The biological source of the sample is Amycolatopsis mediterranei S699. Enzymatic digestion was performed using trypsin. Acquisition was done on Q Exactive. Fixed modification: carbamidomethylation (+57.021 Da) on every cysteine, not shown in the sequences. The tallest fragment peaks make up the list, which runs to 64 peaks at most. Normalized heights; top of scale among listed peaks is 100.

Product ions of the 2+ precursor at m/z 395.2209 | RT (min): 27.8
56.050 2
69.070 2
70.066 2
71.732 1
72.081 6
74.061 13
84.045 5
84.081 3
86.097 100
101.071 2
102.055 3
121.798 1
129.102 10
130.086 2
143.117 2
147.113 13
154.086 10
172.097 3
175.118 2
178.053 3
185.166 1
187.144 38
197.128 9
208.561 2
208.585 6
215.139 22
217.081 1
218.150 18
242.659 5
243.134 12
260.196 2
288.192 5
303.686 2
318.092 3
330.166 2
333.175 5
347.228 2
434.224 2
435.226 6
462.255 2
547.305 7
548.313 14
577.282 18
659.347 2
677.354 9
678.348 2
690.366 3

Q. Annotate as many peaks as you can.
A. 147.113 -> y1 | 218.150 -> y2 | 333.175 -> y3 | 434.224 -> y4 | 547.305 -> y5 | 243.134 -> b2 | 129.102 -> y1-H2O | 130.086 -> y1-NH3 | 330.166 -> y6-NH3 2+ | 215.139 -> a2 | 217.081 -> internal TD | 74.061 -> immonium T | 84.045 -> immonium E-H2O | 84.081 -> immonium K-NH3 | 86.097 -> immonium L/I | 102.055 -> immonium E

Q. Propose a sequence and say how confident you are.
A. IELTDAK
ID confidence: 0.99
Alternative assignments: none